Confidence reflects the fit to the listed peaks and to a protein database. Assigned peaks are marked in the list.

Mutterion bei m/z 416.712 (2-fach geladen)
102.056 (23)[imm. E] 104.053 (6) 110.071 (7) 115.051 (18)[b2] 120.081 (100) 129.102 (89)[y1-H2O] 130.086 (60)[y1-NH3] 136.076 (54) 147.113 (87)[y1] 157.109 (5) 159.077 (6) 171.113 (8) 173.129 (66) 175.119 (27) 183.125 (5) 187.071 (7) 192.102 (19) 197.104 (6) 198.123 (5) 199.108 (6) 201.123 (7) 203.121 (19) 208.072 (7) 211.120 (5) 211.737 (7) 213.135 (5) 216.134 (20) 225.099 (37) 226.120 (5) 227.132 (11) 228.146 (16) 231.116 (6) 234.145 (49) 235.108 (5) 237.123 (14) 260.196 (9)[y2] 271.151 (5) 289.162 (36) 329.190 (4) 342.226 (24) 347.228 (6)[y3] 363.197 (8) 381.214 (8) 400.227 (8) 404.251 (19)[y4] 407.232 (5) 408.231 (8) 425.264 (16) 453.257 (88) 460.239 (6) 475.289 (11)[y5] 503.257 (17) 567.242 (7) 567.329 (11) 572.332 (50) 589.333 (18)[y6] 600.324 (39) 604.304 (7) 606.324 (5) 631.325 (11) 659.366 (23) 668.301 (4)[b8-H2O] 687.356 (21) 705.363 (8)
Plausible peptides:
1. GGENAGSLK [0.99]
Molecular formula: C33H57N11O14 | Protein match: Uncharacterized protein YnbB (ynbB, P94479) | Order not shown by the fragments: none

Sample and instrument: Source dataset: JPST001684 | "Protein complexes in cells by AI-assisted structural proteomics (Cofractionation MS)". The sample analysed here came from Bacillus subtilis subsp. subtilis str. 168. Experimental condition: strain: 168. Protein cleavage by trypsin. Spectra were acquired on Q Exactive.